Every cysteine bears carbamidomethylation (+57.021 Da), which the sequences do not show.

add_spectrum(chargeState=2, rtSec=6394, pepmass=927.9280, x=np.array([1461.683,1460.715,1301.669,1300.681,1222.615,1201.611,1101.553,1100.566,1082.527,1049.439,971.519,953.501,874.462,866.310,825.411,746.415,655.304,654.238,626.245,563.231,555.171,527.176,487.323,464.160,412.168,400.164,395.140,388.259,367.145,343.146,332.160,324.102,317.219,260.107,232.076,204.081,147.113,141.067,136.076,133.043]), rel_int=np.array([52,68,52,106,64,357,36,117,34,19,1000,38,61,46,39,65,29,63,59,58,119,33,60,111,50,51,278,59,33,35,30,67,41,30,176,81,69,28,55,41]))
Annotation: {"y1": 147.113, "y3": 317.219, "y4": 388.259, "y5": 487.323, "y8": 746.415, "y10": 874.462, "y11": 971.519, "y12": 1100.566, "y13": 1201.611, "y14": 1300.681, "y15": 1460.715, "b2": 232.076, "b3": 395.140, "b4": 555.171, "b5": 654.238, "y11-H2O": 953.501, "a1": 133.043, "a2": 204.081, "a3": 367.145, "a4": 527.176, "a5": 626.245, "CV internal": 260.107, "YC internal": 324.102, "imm(Y)": 136.076}
Sequence: CAYCVTEPGAGSDVAGIK - very high, 99%
PTMs: only the fixed ones; Precursor mass error: +6.8 ppm; Intensity explained: 81%; Protein: Medium-chain specific acyl-CoA dehydrogenase, mitochondrial (ACADM, P11310); Taxon: Homo sapiens; Observed mass: 1853.841 Da

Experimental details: Source species: Homo sapiens. Sample details: material: colorectal tissue, microdissected cells (FFPE); clinical group: adenoma. Fragment ions were generated by HCD.